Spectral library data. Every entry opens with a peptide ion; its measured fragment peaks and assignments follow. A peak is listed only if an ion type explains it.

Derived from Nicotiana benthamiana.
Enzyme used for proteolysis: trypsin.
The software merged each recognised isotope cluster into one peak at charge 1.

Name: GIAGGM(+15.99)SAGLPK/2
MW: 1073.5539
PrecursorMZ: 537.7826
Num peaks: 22
129.102 499 y1-H2O
130.086 194 y1-NH3
143.118 999 a2
147.113 656 y1
171.113 552 b2
186.087 167 int(AGG)
226.155 76 y2-H2O
242.150 108 b3
244.166 517 y2
414.271 87 y4
485.308 56 y5
572.340 193 y6
590.260 51 b7
597.300 57 b8-CH4SO
643.287 45 b8-H2O
661.298 65 b8
719.375 65 y7
769.420 198 y9-CH4SO
776.397 147 y8
833.418 348 y9
840.457 256 y10-CH4SO
904.456 478 y10
Confidence: secure